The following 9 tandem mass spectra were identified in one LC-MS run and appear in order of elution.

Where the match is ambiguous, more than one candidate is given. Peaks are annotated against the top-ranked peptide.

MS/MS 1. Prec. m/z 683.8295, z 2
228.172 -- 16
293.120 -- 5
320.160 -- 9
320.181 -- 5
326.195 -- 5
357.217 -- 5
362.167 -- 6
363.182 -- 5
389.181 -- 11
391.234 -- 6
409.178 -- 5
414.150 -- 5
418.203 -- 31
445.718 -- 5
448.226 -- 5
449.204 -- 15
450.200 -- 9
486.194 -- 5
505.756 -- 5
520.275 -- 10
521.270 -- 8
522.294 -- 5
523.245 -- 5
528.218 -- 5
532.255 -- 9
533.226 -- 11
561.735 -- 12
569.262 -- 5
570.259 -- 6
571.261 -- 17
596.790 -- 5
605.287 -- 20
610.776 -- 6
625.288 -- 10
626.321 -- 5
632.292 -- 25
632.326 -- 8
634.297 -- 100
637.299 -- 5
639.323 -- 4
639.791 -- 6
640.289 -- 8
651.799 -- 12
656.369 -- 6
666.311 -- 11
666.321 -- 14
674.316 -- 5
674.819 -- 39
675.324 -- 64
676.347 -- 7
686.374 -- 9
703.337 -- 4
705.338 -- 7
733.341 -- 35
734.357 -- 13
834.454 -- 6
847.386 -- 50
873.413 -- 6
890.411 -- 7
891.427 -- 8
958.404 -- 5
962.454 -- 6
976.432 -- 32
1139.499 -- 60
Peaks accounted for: 418.203 (y(3) +NER), 533.226 (y(4) +D), 632.292 (y(5) +V), 733.341 (y(6) +T), 847.386 (y(7) +N), 976.432 (y(8) +E), 1139.499 (y(9) +Y), 570.259 (y(9)^2), 634.297 (y(10)^2 +K), 228.172 (b(2) +VK), 391.234 (b(3) +Y), 520.275 (b(4) +E), 532.255 (b(9)^2), 958.404 (y(8)-H2O), 561.735 (y(9)-NH3^2), 625.288 (y(10)-H2O^2), 523.245 (b(9)-H2O^2), 674.819 (precursor-H2O^2), 675.324 (precursor-NH3^2)
Match: VKYENTVDNER
Chance of being right: 99%
Precursor mass error: -5.9 ppm | Precursor neutral mass: 1365.644 Da

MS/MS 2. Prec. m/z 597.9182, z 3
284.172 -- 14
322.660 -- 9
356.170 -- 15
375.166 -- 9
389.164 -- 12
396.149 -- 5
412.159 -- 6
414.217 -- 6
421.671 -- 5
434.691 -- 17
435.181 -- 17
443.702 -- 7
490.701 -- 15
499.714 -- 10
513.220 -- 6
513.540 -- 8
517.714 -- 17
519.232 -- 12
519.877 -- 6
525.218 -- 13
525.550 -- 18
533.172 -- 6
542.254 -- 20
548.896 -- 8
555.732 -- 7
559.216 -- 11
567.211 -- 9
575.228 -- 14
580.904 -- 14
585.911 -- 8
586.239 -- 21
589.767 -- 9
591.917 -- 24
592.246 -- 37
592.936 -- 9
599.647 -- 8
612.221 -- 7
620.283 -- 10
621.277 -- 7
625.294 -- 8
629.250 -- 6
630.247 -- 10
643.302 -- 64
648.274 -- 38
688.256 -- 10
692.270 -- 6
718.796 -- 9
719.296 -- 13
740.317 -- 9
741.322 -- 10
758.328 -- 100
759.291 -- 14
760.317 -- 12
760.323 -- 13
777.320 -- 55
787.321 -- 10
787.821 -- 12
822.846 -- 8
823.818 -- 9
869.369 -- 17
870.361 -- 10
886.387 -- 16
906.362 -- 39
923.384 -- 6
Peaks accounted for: 284.172 (y(2) +HK), 542.254 (y(4) +EE), 643.302 (y(5) +T), 758.328 (y(6) +D), 886.387 (y(7) +Q), 443.702 (y(7)^2), 718.796 (y(11)^2), 787.321 (y(12)^2 +H), 525.218 (y(12)^3), 822.846 (y(13)^2 +A), 548.896 (y(13)^3), 356.170 (b(3) +FAH), 519.232 (b(4) +Y), 648.274 (b(5) +E), 777.320 (b(6) +E), 389.164 (b(6)^2), 906.362 (b(7) +E), 517.714 (b(8)^2 +Q), 575.228 (b(9)^2 +D), 625.294 (y(5)-H2O), 740.317 (y(6)-H2O), 869.369 (y(7)-NH3), 434.691 (y(7)-H2O^2), 435.181 (y(7)-NH3^2), 499.714 (y(8)-NH3^2), 620.283 (a(5)), 591.917 (precursor-H2O^3), 592.246 (precursor-NH3^3), 396.149 (internal-EEH), 559.216 (internal-HYEE), 525.550 (y(12)^3+i), 719.296 (y(11)^2+i), 787.821 (y(12)^2+i)
Match: FAHYEEEQDTEEHK
Chance of being right: 99%
Precursor mass error: -3.1 ppm | Precursor neutral mass: 1790.733 Da

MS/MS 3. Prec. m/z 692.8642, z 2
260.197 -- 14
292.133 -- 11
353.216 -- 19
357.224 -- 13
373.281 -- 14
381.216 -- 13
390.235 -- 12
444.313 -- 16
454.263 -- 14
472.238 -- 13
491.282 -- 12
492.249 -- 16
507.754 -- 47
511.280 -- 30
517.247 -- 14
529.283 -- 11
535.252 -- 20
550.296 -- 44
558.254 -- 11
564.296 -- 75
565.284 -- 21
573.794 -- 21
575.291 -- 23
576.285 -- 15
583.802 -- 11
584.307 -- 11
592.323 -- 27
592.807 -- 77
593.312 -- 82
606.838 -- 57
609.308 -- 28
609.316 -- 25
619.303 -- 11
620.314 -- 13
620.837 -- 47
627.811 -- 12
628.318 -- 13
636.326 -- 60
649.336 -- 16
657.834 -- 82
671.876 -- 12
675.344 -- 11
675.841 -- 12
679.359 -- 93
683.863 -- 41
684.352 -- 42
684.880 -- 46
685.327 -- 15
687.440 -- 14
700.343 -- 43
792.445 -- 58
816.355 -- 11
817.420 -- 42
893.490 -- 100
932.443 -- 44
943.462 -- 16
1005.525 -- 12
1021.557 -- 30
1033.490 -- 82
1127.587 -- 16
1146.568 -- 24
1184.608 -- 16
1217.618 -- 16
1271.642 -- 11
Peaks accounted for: 390.235 (y(3) +DKK), 491.282 (y(4) +T), 592.323 (y(5) +T), 679.359 (y(6) +S), 792.445 (y(7) +L), 893.490 (y(8) +T), 1021.557 (y(9) +Q), 511.280 (y(9)^2), 1184.608 (y(10) +Y), 592.807 (y(10)^2), 1271.642 (y(11) +S), 636.326 (y(11)^2), 492.249 (b(4)), 583.802 (y(10)-H2O^2), 584.307 (y(10)-NH3^2), 627.811 (y(11)-NH3^2), 575.291 (b(5)-H2O), 683.863 (precursor-H2O^2), 684.352 (precursor-NH3^2), 593.312 (y(10)^2+i), 628.318 (y(11)-NH3^2+i)
Match: ISYQTLSTTDKK
Chance of being right: 99%
Precursor mass error: -7.7 ppm | Precursor neutral mass: 1383.714 Da

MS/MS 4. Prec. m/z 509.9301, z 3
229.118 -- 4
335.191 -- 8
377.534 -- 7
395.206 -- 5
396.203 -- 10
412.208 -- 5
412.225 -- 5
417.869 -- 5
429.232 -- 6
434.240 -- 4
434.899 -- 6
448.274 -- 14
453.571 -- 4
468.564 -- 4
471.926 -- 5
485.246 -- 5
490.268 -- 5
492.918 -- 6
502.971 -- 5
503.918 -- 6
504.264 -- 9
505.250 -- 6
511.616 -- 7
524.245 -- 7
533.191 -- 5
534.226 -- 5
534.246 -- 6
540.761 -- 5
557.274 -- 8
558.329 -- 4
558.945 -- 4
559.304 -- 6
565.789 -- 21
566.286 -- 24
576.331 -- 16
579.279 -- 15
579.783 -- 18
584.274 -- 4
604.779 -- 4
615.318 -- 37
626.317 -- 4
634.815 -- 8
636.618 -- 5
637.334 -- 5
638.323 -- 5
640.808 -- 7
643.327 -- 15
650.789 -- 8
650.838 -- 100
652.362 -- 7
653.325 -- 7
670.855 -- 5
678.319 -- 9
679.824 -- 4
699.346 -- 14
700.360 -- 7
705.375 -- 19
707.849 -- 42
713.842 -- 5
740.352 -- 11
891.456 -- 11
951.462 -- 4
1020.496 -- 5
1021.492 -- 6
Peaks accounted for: 335.191 (y(3) +STK), 448.274 (y(4) +L), 576.331 (y(5) +Q), 705.375 (y(6) +E), 891.456 (y(7) +W), 1020.496 (y(8) +E), 579.279 (y(9)^2 +H), 643.327 (y(10)^2 +K), 707.849 (y(11)^2 +E), 637.334 (b(5)), 412.208 (b(6)^2 +W), 540.761 (b(8)^2 +EQ), 640.808 (b(10)^2 +LS), 558.329 (y(5)-H2O), 559.304 (y(5)-NH3), 634.815 (y(10)-NH3^2), 699.346 (y(11)-NH3^2), 490.268 (b(4)-H2O), 503.918 (precursor-H2O^3), 504.264 (precursor-NH3^3), 524.245 (internal-EKHE), 579.783 (y(9)^2+i), 1021.492 (y(8)+i)
Match: LEKHEWEQLSTK
Chance of being right: 99%
Precursor mass error: -2.9 ppm | Precursor neutral mass: 1526.768 Da

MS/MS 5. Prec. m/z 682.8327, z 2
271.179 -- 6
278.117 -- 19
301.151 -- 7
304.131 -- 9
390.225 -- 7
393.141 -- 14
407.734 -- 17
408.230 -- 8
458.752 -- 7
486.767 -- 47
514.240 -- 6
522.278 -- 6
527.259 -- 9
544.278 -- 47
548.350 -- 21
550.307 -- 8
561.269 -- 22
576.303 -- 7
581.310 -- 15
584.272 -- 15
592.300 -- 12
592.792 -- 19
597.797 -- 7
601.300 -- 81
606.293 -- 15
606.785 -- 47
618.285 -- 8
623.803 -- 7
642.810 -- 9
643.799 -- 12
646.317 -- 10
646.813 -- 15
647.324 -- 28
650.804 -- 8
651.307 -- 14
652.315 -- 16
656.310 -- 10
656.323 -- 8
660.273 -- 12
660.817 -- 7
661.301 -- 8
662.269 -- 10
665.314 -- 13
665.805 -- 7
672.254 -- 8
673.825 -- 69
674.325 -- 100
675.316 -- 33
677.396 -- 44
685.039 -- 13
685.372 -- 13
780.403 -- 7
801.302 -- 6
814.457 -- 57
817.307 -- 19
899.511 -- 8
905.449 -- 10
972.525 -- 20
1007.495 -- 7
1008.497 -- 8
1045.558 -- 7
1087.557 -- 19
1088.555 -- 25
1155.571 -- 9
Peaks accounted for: 548.350 (y(4)), 677.396 (y(5) +E), 814.457 (y(6) +H), 407.734 (y(6)^2), 972.525 (y(8) +GT), 486.767 (y(8)^2), 1087.557 (y(9) +D), 544.278 (y(9)^2), 601.300 (y(10)^2 +N), 278.117 (b(2) +YN), 393.141 (b(3) +D), 817.307 (b(7)), 271.179 (y(2)-NH3), 592.300 (y(10)-H2O^2), 592.792 (y(10)-NH3^2), 673.825 (precursor-H2O^2), 674.325 (precursor-NH3^2), 527.259 (internal-HEFI), 1088.555 (y(9)+i)
Match: YNDGTHEFILR
Chance of being right: 99%
Precursor mass error: -0.9 ppm | Precursor neutral mass: 1363.651 Da

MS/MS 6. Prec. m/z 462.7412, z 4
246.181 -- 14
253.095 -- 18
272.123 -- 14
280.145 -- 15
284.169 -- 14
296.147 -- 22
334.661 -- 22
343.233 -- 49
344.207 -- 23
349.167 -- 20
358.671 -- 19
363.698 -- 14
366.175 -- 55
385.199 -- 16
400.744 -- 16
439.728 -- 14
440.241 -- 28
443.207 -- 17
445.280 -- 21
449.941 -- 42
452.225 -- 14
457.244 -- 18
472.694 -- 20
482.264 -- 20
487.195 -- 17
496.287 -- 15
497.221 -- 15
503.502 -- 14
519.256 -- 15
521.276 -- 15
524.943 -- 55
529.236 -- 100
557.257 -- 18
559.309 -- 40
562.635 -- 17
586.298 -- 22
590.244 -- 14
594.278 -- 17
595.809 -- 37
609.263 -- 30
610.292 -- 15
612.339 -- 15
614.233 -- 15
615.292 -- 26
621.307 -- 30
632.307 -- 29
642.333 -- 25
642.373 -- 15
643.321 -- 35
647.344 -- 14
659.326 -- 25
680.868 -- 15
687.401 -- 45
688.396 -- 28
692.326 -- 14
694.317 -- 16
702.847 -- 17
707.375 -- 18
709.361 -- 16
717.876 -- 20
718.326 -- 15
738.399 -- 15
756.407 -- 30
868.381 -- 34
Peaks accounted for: 246.181 (y(2) +VK), 343.233 (y(3) +P), 559.309 (y(5) +DT), 687.401 (y(6) +K), 344.207 (y(6)^2), 400.744 (y(7)^2 +I), 717.876 (y(12)^2), 529.236 (b(4)), 642.333 (b(5) +L), 443.207 (b(7)^2 +QD), 702.847 (b(11)^2), 709.361 (y(12)-NH3^2), 868.381 (b(7)-NH3), 366.175 (internal-IHD)
Match: YIHDLQDYIKDTPVK
Chance of being right: 99%
Precursor mass error: -5.8 ppm | Precursor neutral mass: 1846.936 Da

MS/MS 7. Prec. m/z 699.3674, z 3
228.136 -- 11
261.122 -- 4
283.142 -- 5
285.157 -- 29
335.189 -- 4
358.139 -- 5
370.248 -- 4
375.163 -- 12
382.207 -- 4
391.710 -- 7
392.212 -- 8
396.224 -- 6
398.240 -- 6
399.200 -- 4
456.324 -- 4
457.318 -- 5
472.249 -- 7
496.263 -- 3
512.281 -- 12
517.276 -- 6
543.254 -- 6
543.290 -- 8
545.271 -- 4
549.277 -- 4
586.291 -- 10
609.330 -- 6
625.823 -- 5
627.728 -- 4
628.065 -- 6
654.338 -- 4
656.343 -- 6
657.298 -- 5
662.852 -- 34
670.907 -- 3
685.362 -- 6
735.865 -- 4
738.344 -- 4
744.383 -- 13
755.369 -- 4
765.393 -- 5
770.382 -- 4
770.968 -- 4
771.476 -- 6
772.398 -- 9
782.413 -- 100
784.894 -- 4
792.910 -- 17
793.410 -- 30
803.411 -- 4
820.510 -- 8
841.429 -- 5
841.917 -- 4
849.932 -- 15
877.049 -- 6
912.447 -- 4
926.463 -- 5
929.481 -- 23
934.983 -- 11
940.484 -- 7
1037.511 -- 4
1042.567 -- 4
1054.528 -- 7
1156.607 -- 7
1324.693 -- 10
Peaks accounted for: 335.189 (y(3) +TSK), 472.249 (y(4) +H), 586.291 (y(5) +N), 685.362 (y(6) +V), 782.413 (y(7) +P), 391.710 (y(7)^2), 929.481 (y(8) +F), 1042.567 (y(9) +L), 1156.607 (y(10) +N), 1324.693 (y(12) +PA), 662.852 (y(12)^2), 744.383 (y(13)^2 +Y), 792.910 (y(14)^2 +P), 849.932 (y(15)^2 +N), 934.983 (y(17)^2 +GI), 228.136 (b(2) +NL), 285.157 (b(3) +G), 398.240 (b(4) +I), 512.281 (b(5) +N), 609.330 (b(6) +P), 772.398 (b(7) +Y), 940.484 (b(9) +PA), 1054.528 (b(10) +N), 765.393 (y(7)-NH3), 912.447 (y(8)-NH3), 654.338 (y(12)-NH3^2), 735.865 (y(13)-NH3^2), 926.463 (y(17)-NH3^2), 755.369 (b(7)-NH3), 1037.511 (b(10)-NH3), 261.122 (internal-PY), 283.142 (internal-PAN), 375.163 (internal-NPY), 382.207 (internal-GINP), 396.224 (internal-PANL), 543.254 (internal-PYPAN), 543.290 (internal-PANLF), 549.277 (internal-PVNHT), 793.410 (y(14)^2+i)
Match: NLGINPYPANLFPVNHTSK
Chance of being right: 99%
Precursor mass error: -2.2 ppm | Precursor neutral mass: 2095.080 Da

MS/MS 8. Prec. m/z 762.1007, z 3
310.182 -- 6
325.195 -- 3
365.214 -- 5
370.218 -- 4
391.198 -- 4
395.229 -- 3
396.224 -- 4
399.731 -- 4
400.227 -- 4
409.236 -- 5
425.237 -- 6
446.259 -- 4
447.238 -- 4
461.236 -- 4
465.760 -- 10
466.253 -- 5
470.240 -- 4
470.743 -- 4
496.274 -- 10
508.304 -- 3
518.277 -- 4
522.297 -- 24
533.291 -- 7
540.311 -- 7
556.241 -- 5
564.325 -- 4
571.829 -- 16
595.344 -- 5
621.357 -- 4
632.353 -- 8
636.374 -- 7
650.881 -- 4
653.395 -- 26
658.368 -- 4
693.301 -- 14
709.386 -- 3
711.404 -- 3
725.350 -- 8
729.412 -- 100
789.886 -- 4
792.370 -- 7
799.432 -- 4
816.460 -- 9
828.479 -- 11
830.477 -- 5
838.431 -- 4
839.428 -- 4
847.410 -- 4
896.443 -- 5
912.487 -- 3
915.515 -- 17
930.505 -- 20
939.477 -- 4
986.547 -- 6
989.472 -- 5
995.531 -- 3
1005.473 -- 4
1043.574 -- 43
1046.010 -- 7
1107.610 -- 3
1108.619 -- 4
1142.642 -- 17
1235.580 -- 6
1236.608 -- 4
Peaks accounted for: 446.259 (y(4)), 533.291 (y(5) +S), 632.353 (y(6) +V), 729.412 (y(7) +P), 365.214 (y(7)^2), 828.479 (y(8) +V), 915.515 (y(9) +S), 986.547 (y(10) +A), 571.829 (y(12)^2 +VG), 621.357 (y(13)^2 +V), 540.311 (b(5)), 653.395 (b(6) +I), 816.460 (b(7) +Y), 930.505 (b(8) +N), 1043.574 (b(9) +I), 1142.642 (b(10) +V), 711.404 (y(7)-H2O), 395.229 (b(4)-NH3), 636.374 (b(6)-NH3), 799.432 (b(7)-NH3), 912.487 (b(8)-H2O), 391.198 (internal-IYN)
Match: QALVQIYNIVVGASVPVSLDAK
Chance of being right: 99%
Precursor mass error: -1.6 ppm | Precursor neutral mass: 2283.280 Da

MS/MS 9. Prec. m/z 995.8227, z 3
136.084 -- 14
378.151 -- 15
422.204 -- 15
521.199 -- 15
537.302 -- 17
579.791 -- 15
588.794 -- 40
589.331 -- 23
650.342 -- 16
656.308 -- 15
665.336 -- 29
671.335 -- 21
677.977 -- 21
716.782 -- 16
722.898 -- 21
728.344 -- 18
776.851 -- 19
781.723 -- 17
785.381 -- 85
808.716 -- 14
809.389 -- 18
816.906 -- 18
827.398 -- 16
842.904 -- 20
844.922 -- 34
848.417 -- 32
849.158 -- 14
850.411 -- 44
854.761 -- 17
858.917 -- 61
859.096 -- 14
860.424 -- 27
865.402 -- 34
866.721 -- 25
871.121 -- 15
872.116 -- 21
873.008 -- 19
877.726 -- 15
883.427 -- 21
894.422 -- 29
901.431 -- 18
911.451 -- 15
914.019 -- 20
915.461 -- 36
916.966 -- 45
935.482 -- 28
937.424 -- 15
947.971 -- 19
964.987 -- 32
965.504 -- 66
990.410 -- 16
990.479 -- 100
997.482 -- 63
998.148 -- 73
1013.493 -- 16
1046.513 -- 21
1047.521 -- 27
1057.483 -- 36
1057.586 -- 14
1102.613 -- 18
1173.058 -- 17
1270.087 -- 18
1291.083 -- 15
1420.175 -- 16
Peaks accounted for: 894.422 (y(7)), 1057.483 (y(8) +Y), 785.381 (b(13)^2), 858.917 (b(14)^2 +F), 915.461 (b(15)^2 +L), 964.987 (b(16)^2 +V), 1046.513 (b(17)^2 +Y), 1420.175 (b(23)^2), 850.411 (b(14)-NH3^2)
Match: RPLLNVFDEENNQFLVYNDEELFK
Chance of being right: 85%
Alternatives: PRLLNVFDEENNQFLVYNDEELFK (5%)
These differ by one swap of neighbours.
Precursor mass error: -3.1 ppm | Precursor neutral mass: 2984.446 Da

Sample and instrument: The origin of the sample is Flavobacterium sp. F52. Conditions of this sample: strain: DSM2064 (UW101); material: whole cells; medium: minimal A medium with glucose. The digest was prepared with trypsin. Run on Orbitrap Fusion.